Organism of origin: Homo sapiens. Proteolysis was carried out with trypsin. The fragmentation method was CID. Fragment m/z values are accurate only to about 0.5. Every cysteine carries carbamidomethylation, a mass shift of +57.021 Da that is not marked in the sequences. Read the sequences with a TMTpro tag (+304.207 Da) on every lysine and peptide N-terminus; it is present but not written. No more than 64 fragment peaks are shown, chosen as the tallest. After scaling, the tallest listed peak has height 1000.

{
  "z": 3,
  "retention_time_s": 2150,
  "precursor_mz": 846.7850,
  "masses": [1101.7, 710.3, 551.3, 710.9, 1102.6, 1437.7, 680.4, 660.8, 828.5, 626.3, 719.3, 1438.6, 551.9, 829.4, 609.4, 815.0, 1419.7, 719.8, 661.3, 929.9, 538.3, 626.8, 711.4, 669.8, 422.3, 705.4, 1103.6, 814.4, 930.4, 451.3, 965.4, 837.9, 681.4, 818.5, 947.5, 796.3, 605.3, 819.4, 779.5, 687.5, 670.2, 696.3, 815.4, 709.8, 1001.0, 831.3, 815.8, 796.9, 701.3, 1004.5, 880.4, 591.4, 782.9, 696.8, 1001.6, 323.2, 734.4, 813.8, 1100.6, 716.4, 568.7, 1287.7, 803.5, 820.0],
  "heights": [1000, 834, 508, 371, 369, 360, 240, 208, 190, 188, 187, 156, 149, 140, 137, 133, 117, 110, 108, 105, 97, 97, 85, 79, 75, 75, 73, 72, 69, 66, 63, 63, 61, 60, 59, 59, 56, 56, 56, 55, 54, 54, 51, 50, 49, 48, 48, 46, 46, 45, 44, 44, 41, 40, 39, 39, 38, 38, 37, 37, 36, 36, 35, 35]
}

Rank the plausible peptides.
ASYGHSQTDSVPGPAVAASK (confident)

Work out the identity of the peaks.
451.3: y1, 538.3: y2, 609.4: y3, 680.4: y4, 779.5: y5, 947.5: y7, 1004.5: y8, 1101.7: y9, 551.3: y9²⁺, 1287.7: y11, 568.7: b8²⁺, 626.8: b9²⁺, 669.8: b10²⁺, 1437.7: b11, 719.3: b11²⁺, 796.3: b13²⁺, 880.4: b15²⁺, 929.9: b16²⁺, 965.4: b17²⁺, 1001.0: b18²⁺, 591.4: y3-H2O, 660.8: b10-H2O²⁺, 1419.7: b11-H2O, 710.3: b11-H2O²⁺, 681.4: y4 M+1, 1102.6: y9 M+1, 1438.6: b11 M+1

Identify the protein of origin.
Diacylglycerol kinase eta (DGKH, Q86XP1), residues 690 to 709.